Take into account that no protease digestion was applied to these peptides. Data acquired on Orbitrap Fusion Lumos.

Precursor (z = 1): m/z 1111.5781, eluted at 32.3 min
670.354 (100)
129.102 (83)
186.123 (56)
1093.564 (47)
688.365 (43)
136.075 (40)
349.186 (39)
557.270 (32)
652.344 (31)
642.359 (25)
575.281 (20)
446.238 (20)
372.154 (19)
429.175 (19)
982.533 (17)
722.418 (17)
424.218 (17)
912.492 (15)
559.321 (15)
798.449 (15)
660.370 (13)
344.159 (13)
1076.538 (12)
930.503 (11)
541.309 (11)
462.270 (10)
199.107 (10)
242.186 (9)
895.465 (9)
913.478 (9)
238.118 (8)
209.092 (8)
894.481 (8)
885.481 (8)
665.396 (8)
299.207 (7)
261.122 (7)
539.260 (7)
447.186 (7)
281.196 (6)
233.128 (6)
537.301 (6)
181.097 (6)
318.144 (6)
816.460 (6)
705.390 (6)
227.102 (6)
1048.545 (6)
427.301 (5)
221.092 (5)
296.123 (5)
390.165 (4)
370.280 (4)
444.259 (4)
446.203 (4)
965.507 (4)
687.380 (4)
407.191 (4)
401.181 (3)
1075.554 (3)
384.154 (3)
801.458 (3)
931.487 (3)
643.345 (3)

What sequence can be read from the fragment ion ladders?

Precursor m/z 1111.5781 at 1+ works out to 1110.571 Da neutral mass.

Take water plus a proton (19.018) as the start and read the y series from the C-terminus:
y2 296.123: +277.105 = a gap that may be N + Y (this step gives no order)
y3 424.218: +128.095 = K
y4 537.301: +113.083 = L/I
y5 665.396: +128.095 = K
y6 722.418: +57.022 = G
y7 885.481: +163.063 = Y
y8 982.533: +97.052 = P
What is left from the last y ion to MH+: 129.05 = E

Here is the b series, read from the N-terminus and starting from a proton (1.007):
b2 227.102: +226.095 = a gap that may be E + P (this step gives no order)
b3 390.165: +163.063 = Y
b4 447.186: +57.021 = G
b5 575.281: +128.095 = K
b6 688.365: +113.084 = L/I
b7 816.460: +128.095 = K
b8 930.503: +114.043 = N
Going from the last b ion to the whole peptide (MH+ minus water): 163.06 = Y

The match is EPYGKIKNY (calculated mass 1110.571 Da). Telling L from I takes more than these masses.

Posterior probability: 0.99
Peak labels: 670.354: b6-H2O; 186.123: internal-GK; 1093.564: precursor-H2O; 688.365: b6; 136.075: imm. Y; 349.186: internal-YGK; 557.270: b5-H2O; 575.281: b5; 446.238: internal-PYGK; 429.175: b4-H2O; 982.533: y8; 722.418: y6; 424.218: y3; 912.492: b8-H2O; 559.321: internal-PYGKI; 798.449: b7-H2O; 660.370: a6; 930.503: b8; 462.270: internal-YGKI; 199.107: a2; 242.186: internal-KI; 913.478: b8-NH3; 885.481: y7; 665.396: y5; 299.207: internal-GKI; 261.122: internal-PY; 447.186: b4; 233.128: internal-PY-CO; 537.301: y4; 318.144: internal-PYG; 816.460: b7; 705.390: y6-NH3; 227.102: b2; 427.301: internal-GKIK; 221.092: internal-YG; 296.123: y2; 390.165: b3; 370.280: internal-KIK; 965.507: y8-NH3